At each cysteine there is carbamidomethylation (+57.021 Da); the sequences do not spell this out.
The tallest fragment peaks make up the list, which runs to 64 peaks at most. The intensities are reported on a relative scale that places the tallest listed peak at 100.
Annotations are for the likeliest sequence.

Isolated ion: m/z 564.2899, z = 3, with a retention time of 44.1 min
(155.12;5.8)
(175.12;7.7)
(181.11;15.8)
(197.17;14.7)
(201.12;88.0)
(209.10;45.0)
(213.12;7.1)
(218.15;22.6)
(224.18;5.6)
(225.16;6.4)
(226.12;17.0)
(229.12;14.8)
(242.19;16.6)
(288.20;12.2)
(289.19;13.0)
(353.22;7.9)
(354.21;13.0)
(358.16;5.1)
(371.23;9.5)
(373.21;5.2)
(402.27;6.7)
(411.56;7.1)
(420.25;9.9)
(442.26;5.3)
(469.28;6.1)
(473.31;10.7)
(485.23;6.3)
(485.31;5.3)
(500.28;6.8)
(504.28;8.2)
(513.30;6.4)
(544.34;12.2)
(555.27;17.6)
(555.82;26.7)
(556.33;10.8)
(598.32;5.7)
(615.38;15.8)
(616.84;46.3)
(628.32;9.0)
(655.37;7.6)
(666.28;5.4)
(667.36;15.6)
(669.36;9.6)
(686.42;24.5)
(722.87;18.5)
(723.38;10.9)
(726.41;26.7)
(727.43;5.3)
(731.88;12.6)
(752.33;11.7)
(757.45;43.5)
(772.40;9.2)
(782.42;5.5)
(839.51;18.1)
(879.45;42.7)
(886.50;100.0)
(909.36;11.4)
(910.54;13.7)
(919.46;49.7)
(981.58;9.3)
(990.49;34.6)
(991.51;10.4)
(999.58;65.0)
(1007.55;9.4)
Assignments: y3 +PEK at 373.21 | y6 +PAS at 628.32 | y9 +PGP at 879.45 | y10 +K at 1007.55 | y10++ at 504.28 | y12++ +PQ at 616.84 | y13++ +T at 667.36 | y14++ +E at 731.88 | b2 +DI at 229.12 | b3 +E at 358.16 | y14-H2O++ at 722.87 | y14-NH3++ at 723.38 | a2 at 201.12 | int. PQK at 354.21
Possible identities:
#1 DIETPQKPGPPASPEK, high
Elemental formula: C74H119N19O26 | Theoretical neutral mass: 1689.8574 Da | Share of listed intensity explained: 27% | Backbone bonds with an ion: 7 of 15 | From protein: Phostensin (Ppp1r18, G3HQQ2) | Location: 345-360 | Measured neutral mass: 1689.848 Da
Further peaks fit a co-eluting peptide: KLEAAAAALAAK (2+), giving y2 at 218.15 | b2 at 242.19 | y3 at 289.19 | b4 at 442.26 | y5 at 473.31 | b5 at 513.30 | y6 at 544.34 | y7 at 615.38 | b7 at 655.37 | y8 at 686.42 | b8 at 726.41 | y9 at 757.45 | y10 at 886.50 | b10 at 910.54 | y11 at 999.58

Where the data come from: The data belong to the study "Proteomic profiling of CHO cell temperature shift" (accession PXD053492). Taxon: Cricetulus griseus. Recorded for this sample: strain: CHO-K1 (monoclonal antibody producing); material: cells; medium: SFM-II; treatment: temperature shift to 31 °C. Proteolysis: trypsin. Spectra were acquired by HCD fragmentation; the instrument was Orbitrap Eclipse.